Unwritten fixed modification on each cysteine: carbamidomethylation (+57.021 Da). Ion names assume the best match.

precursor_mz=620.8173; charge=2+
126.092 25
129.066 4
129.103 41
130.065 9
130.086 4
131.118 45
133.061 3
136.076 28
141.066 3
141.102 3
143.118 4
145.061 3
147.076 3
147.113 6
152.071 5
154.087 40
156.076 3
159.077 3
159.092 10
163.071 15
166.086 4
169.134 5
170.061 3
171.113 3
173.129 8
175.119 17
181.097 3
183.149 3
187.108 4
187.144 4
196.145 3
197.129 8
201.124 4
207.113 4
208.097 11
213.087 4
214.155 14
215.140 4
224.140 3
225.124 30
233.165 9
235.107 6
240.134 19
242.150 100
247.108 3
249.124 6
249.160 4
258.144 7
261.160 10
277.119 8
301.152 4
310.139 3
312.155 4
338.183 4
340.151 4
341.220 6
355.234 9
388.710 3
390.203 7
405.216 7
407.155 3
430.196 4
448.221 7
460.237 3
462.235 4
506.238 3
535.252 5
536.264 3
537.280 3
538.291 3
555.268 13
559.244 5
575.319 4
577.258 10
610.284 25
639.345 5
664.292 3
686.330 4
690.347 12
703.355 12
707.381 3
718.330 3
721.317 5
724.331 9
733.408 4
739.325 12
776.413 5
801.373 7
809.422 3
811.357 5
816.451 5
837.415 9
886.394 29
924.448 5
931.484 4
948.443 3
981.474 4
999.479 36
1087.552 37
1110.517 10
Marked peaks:
mz,ion
163.071,y2 +SG
310.139,y3 +F
610.284,y6 +KGD
739.325,y7 +E
886.394,y8 +F
999.479,y9 +I
242.150,b2 +IQ
355.234,b3 +I
931.484,b8
145.061,y2-H2O
407.155,y4-H2O
721.317,y7-H2O
981.474,y9-H2O
1110.517,y10-NH3
555.268,y10-H2O^2
224.140,b2-H2O
225.124,b2-NH3
214.155,a2
301.152,internal-KGD
390.203,internal-IFE
405.216,internal-FEK
430.196,internal-EKGD
448.221,internal-KGDF
462.235,internal-FEKG
Plausible peptides:
1. IQIFEKGDFSG - 0.99
Calculated mass: 1239.6136 Da; Error: +5.2 ppm; Matched intensity: 37%; Backbone bonds with an ion: 6 of 10; From protein: Gamma-crystallin S (CRYGS, P22914); Protein positions: 96-106; Organism: Homo sapiens; Measured neutral mass: 1239.620 Da; Specificity: one end was not made by the enzyme

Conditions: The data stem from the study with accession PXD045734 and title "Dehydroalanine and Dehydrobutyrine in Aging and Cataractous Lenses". The sample analysed here came from Homo sapiens. The digestion used trypsin. Mass spectrometer: Q Exactive. Fragmentation method: HCD.